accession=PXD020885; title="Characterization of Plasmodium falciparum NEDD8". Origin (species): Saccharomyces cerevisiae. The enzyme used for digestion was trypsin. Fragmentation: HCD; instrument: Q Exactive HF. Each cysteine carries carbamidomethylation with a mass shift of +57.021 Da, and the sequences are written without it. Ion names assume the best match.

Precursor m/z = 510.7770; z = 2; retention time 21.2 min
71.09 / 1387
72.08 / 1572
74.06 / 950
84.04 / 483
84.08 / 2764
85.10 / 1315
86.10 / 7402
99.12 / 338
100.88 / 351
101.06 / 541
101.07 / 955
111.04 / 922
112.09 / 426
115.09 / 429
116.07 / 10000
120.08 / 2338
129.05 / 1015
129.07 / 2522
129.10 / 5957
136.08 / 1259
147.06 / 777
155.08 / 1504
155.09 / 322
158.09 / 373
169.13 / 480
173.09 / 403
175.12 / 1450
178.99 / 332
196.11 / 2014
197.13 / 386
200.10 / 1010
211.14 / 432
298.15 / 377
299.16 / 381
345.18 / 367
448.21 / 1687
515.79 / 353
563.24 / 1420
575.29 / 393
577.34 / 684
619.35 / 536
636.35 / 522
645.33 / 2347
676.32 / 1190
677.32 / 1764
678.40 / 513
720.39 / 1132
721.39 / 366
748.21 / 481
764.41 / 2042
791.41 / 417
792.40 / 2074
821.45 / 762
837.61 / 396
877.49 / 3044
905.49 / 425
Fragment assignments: 116.07 = y1+, 86.10 = L/I immonium, 877.49 = a9+, 129.07 = b2+, 645.33 = b7+, 120.08 = F immonium, 792.40 = b8+, 764.41 = a8+, 155.08 = AT-H2O internal, 720.39 = y6+, 200.10 = b3+, 101.07 = a2+, 74.06 = T immonium, 821.45 = y7+, 619.35 = y5+, 211.14 = y2-H2O+, 112.09 = R-NH3 immonium, 905.49 = b9+, 173.09 = AT internal
First choice: AGATTSRFIP
Match confidence: confident, 99%
Alternatives: none close
Chemical formula: C45H73N13O14 | Theoretical neutral mass: 1019.5400 Da | Precursor mass error: -0.5 ppm | Intensity explained: 53% | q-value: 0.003 | Protein's organism: Saccharomyces cerevisiae | Precursor neutral mass: 1019.539 Da